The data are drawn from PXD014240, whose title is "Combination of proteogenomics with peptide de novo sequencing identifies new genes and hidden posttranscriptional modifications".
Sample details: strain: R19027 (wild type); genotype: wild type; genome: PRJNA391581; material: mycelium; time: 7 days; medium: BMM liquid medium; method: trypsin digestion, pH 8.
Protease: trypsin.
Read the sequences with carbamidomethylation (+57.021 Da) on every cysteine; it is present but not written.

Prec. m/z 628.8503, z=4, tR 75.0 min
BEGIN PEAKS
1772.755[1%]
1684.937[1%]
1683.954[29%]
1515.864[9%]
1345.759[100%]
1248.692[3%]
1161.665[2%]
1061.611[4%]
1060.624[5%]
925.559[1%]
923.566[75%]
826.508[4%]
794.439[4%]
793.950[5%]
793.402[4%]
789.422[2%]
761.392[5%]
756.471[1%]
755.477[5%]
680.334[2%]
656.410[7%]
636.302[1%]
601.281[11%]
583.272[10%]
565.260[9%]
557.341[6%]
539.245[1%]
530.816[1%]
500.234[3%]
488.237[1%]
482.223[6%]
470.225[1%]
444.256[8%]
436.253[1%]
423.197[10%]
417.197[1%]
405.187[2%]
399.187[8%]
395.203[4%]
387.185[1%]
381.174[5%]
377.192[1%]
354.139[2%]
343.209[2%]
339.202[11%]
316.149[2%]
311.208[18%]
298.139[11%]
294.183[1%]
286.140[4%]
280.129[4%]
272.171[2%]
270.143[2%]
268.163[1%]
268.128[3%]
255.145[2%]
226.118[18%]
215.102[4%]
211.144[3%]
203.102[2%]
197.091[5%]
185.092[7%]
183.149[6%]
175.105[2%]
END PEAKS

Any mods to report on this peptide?
Yes: acetylation on the N-terminus.

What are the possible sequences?
[Acetyl]-ATTTTTPLPAGIPSTHPAVVITAPR [99%]

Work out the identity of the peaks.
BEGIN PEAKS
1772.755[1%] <unknown>
1684.937[1%] <unknown>
1683.954[29%] <y_17>
1515.864[9%] <y_15>
1345.759[100%] <y_13>
1248.692[3%] <y_12>
1161.665[2%] <y_11>
1061.611[4%] <unknown>
1060.624[5%] <y_10>
925.559[1%] <unknown>
923.566[75%] <y_9>
826.508[4%] <y_8>
794.439[4%] <unknown>
793.950[5%] <y_16^2>
793.402[4%] <unknown>
789.422[2%] <unknown>
761.392[5%] <unknown>
756.471[1%] <unknown>
755.477[5%] <y_7>
680.334[2%] <unknown>
656.410[7%] <y_6>
636.302[1%] <unknown>
601.281[11%] <b_6-H2O>
583.272[10%] <unknown>
565.260[9%] <unknown>
557.341[6%] <y_5>
539.245[1%] <unknown>
530.816[1%] <y_10^2>
500.234[3%] <b_5-H2O>
488.237[1%] <unknown>
482.223[6%] <unknown>
470.225[1%] <unknown>
444.256[8%] <y_4>
436.253[1%] <internal-PLPAG>
423.197[10%] <internal-PSTH>
417.197[1%] <b_4>
405.187[2%] <unknown>
399.187[8%] <b_4-H2O>
395.203[4%] <unknown>
387.185[1%] <unknown>
381.174[5%] <unknown>
377.192[1%] <unknown>
354.139[2%] <unknown>
343.209[2%] <y_3>
339.202[11%] <internal-LPAG>
316.149[2%] <b_3>
311.208[18%] <unknown>
298.139[11%] <b_3-H2O>
294.183[1%] <unknown>
286.140[4%] <internal-PST>
280.129[4%] <unknown>
272.171[2%] <y_2>
270.143[2%] <internal-TAP>
268.163[1%] <internal-GIP>
268.128[3%] <internal-PST-H2O>
255.145[2%] <y_2-NH3>
226.118[18%] <internal-PAG>
215.102[4%] <b_2>
211.144[3%] <internal-PL>
203.102[2%] <internal-TT>
197.091[5%] <b_2-H2O>
185.092[7%] <internal-PS>
183.149[6%] <internal-PL-CO>
175.105[2%] <unknown>
END PEAKS

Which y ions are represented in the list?
y2, y3, y4, y5, y6, y7, y8, y9, y10, y11, y12, y13, y15, y16 and y17.